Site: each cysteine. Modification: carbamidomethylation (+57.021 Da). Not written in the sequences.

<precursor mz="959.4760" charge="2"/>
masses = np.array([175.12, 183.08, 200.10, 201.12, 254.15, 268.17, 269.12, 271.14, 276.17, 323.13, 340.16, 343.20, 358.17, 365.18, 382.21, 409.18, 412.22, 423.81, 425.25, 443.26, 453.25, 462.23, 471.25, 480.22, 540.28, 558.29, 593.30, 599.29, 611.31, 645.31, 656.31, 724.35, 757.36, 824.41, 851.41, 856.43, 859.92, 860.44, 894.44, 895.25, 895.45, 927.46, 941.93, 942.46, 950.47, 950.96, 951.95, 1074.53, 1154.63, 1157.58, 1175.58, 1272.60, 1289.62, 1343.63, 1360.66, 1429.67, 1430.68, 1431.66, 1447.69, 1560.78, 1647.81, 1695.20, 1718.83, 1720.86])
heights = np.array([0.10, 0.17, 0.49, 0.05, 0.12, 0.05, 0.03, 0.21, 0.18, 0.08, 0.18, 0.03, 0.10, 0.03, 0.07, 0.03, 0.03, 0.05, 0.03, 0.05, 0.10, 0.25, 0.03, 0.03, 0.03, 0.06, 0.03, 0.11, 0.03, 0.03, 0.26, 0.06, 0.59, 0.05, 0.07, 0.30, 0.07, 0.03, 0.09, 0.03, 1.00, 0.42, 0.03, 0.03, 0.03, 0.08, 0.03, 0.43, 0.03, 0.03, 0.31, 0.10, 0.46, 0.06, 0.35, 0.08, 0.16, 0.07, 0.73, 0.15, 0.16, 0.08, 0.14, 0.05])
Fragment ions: 175.12 y1; 276.17 y2; 462.23 y4; 599.29 y5; 656.31 y6; 757.36 y7; 856.43 y8; 927.46 y9; 1074.53 y10; 1175.58 y11; 1289.62 y12; 645.31 y12^2+; 1360.66 y13; 1447.69 y14; 724.35 y14^2+; 1560.78 y15; 1647.81 y16; 824.41 y16^2+; 1718.83 y17; 859.92 y17^2+; 200.10 b2; 271.14 b3; 358.17 b4; 471.25 b5; 558.29 b6; 1157.58 y11-H2O; 1272.60 y12-NH3; 1343.63 y13-NH3; 1429.67 y14-H2O; 851.41 y17-NH3^2+; 183.08 b2-NH3; 340.16 b4-H2O; 453.25 b5-H2O; 540.28 b6-H2O; 611.31 b7-H2O; 443.26 a5; 950.47 p-H2O^2+; 950.96 p-NH3^2+; 201.12 internal SL
Proposed sequence: AQASLSANTFAVTGHGETR (0.99)
Elemental formula: C80H128N26O29
Theoretical neutral mass: 1916.9341 Da
Precursor mass error: +1.8 ppm
Backbone bonds with an ion: 16 of 18
Measured neutral mass: 1916.937 Da

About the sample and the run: Sample: Drosophila melanogaster. Recorded for this sample: material: flight muscle. Digestion of the proteins employed trypsin. Instrument: Q Exactive HF, HCD.